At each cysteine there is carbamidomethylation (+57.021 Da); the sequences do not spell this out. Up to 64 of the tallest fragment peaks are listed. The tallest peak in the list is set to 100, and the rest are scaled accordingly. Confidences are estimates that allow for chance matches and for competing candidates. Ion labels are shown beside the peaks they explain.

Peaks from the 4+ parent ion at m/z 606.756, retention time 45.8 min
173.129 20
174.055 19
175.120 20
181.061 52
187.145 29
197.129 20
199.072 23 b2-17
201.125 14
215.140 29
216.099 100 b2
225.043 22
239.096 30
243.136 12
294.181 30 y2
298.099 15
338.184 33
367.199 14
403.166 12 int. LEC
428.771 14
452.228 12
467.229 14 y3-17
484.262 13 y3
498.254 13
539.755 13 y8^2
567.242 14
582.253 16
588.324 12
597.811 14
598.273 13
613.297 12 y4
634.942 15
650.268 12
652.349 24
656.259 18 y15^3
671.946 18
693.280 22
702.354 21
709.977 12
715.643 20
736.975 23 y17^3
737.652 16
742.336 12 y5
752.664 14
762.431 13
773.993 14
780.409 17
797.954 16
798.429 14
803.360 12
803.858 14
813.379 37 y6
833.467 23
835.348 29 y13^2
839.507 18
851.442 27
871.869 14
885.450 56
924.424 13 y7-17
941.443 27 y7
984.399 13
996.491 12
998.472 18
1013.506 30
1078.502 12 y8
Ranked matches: {"SQLECHSDQNM[+15.9949]HQAEEW[+3.9949]FK": "90%"}
PTMs: oxidation on M11 and oxidation to kynurenine on W17
Calculated mass: 2422.9907 Da
Explained intensity: 30%
Backbone bonds with an ion: 10 of 18
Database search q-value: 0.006
Protein: Neurofilament medium polypeptide (Nefm, P08553)
Protein positions: 273-291
Neutral mass: 2422.995 Da
Residues whose order the peaks leave open: S1-Q2, L3-E4, C5-H6, S7-M11, F18-K19

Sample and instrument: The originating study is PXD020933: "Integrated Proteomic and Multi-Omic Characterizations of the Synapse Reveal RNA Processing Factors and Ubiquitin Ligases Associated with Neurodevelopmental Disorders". Organisms in this study: Homo sapiens and Mus musculus. The sample: material: cortex; genotype: wild type; treatment: immunoprecipitation with anti-CUL3; time: adult; extract: immunoprecipitate. The protein sample was treated with trypsin for digestion. How were the spectra acquired? On Q Exactive, using HCD.